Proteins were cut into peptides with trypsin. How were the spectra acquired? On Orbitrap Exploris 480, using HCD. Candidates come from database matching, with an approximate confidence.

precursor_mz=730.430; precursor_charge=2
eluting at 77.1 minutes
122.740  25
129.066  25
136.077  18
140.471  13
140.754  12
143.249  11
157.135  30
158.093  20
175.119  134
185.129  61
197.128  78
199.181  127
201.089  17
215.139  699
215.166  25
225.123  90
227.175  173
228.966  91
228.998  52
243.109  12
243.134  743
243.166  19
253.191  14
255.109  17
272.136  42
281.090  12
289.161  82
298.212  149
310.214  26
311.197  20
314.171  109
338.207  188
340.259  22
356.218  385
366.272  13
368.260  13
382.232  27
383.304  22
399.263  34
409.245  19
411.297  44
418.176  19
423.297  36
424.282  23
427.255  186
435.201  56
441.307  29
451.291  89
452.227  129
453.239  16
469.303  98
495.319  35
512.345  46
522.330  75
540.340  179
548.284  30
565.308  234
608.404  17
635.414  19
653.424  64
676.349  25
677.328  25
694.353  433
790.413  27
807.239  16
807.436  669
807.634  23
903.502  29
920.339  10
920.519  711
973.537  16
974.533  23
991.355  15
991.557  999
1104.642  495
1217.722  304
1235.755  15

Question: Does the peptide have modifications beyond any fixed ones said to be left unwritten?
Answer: Negative.

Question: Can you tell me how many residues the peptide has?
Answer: It contains 12 residues.

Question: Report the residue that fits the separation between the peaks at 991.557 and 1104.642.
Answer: Gap 113.085: leucine or isoleucine (L/I), residue mass 113.084.

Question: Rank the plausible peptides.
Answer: EILLALIELYNR
Match probability: 99%

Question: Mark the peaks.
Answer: 991.557 -> y8, 243.134 -> b2, 920.519 -> y7, 215.139 -> a2, 807.436 -> y6, 1104.642 -> y9, 694.353 -> y5, 356.218 -> b3, 1217.722 -> y10, 565.308 -> y4, 338.207 -> b3-H2O, 427.255 -> int ALIE, 540.340 -> b5, 227.175 -> int IL, 298.212 -> int LLA, 175.119 -> y1, 452.227 -> y3, 199.181 -> int IL-CO, 469.303 -> b4, 225.123 -> b2-H2O, 451.291 -> b4-H2O, 289.161 -> y2, 522.330 -> b5-H2O, 653.424 -> b6, 185.129 -> int LA, 435.201 -> y3-NH3, 512.345 -> a5, 411.297 -> int ILLA, 272.136 -> y2-NH3, 157.135 -> int LA-CO, 548.284 -> y4-NH3, 441.307 -> a4, 903.502 -> y7-NH3, 790.413 -> y6-NH3, 677.328 -> y5-NH3, 974.533 -> y8-NH3, 340.259 -> int ILL, 158.093 -> y1-NH3, 635.414 -> b6-H2O, 136.077 -> imm(Y)

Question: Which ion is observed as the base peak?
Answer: m/z 991.557 is due to y8, that is, the last 8 residues (ALIELYNR), charge 1+.

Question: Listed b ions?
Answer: b2, b3, b4, b5 and b6.

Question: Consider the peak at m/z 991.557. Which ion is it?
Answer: m/z 991.557 is identified as y8, representing the last 8 residues (ALIELYNR), charge 1+.

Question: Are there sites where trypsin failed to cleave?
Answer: No missed sites.